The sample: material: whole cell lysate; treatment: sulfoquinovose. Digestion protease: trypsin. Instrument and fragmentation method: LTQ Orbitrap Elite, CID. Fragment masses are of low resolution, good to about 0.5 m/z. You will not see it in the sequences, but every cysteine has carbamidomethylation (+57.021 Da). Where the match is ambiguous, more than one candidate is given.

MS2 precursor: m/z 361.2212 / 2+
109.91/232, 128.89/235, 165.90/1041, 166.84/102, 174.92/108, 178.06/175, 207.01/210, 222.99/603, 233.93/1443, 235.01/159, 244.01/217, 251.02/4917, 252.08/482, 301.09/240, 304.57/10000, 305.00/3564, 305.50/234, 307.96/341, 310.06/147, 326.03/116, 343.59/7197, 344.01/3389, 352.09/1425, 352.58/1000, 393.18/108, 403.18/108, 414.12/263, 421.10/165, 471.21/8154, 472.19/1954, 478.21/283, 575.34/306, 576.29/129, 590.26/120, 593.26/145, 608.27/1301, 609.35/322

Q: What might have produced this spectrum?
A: IHGIGPK, 99%

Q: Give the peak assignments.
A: 244.01 (y2), 301.09 (y3), 414.12 (y4), 471.21 (y5), 608.27 (y6), 304.57 (y6 2+), 251.02 (b2), 307.96 (b3), 478.21 (b5), 575.34 (b6), 222.99 (a2), 352.09 (parent-H2O 2+), 109.91 (immonium H), 472.19 (y5 M+1), 576.29 (b6 M+1), 609.35 (y6 M+1)

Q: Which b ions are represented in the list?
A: b2, b3, b5 and b6.

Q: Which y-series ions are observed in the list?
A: y2, y3, y4, y5 and y6.

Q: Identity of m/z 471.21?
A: The signal at m/z 471.21 corresponds to y5, namely the last 5 residues (GIGPK), charge 1+.

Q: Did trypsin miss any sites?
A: None present.